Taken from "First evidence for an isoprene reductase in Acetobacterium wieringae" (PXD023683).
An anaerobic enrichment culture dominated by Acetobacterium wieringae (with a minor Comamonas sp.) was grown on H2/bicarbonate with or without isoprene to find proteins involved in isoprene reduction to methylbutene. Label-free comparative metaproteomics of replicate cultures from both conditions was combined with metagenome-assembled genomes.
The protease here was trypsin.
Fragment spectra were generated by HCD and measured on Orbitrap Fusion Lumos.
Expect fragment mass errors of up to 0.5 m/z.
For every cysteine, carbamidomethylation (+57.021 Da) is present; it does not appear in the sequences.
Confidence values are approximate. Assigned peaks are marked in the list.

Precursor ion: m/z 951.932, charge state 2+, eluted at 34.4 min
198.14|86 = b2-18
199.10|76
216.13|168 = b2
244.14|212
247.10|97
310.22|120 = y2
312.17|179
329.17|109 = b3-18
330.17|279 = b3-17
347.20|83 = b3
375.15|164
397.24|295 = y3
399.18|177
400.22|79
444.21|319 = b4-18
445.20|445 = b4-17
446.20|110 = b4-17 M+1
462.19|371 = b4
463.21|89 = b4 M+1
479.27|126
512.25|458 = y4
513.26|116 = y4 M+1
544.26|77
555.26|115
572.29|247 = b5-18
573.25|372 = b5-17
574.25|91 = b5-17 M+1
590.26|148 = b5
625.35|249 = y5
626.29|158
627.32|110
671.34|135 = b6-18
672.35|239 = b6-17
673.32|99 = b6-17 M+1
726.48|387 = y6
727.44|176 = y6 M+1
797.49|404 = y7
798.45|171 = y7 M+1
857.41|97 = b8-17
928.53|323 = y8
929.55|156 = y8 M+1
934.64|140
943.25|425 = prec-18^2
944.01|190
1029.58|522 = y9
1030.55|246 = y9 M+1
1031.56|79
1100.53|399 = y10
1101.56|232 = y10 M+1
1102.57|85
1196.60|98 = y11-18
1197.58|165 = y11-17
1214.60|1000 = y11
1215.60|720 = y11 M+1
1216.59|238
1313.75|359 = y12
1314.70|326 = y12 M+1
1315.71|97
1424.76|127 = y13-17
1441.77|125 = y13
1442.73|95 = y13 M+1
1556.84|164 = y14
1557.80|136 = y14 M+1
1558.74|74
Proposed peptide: QSMDQVNATMATIDSYK
Conf.: very high
Molecular formula: C78H127N21O30S2; Bonds covered: 14 of 16; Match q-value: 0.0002; Residues the ladder does not order: Q1-S2, Y16-K17